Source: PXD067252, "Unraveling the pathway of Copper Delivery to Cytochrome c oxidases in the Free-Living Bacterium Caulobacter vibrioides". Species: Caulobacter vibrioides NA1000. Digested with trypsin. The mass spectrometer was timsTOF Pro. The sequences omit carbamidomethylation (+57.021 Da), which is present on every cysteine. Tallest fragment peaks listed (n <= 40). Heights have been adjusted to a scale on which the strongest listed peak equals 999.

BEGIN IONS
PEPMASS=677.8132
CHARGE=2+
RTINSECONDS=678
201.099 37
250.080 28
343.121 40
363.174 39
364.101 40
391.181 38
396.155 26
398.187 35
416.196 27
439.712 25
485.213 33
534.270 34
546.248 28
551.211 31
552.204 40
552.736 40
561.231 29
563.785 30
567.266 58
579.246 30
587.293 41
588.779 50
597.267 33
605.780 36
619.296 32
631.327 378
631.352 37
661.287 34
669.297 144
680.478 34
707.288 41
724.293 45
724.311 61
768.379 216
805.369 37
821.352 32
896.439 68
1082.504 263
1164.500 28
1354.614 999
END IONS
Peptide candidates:
1. GSQGEQHPQGAMK, 99%
PTMs: none | Elemental formula: C54H87N19O20S | Precursor error: +1.7 ppm | Share of listed intensity explained: 70% | Bond coverage: 6 of 12 | Protein: ATP-dependent nuclease subunit B AddB (addB, A0A0H3CC48) | Residues: 266-278 | Neutral mass: 1353.612 Da | Order not fixed by the main ion series: G1-S2, G4-E5, Q9-K13
Identified fragments:
internal QHP	363.174
internal PQGAM	485.213
y5	534.270
y11-NH3++	597.267
y11++	605.780
y6	631.327
p-NH3++	669.297
b7	724.293
y7	768.379
b8	821.352
y8	896.439
y10	1082.504
p	1354.614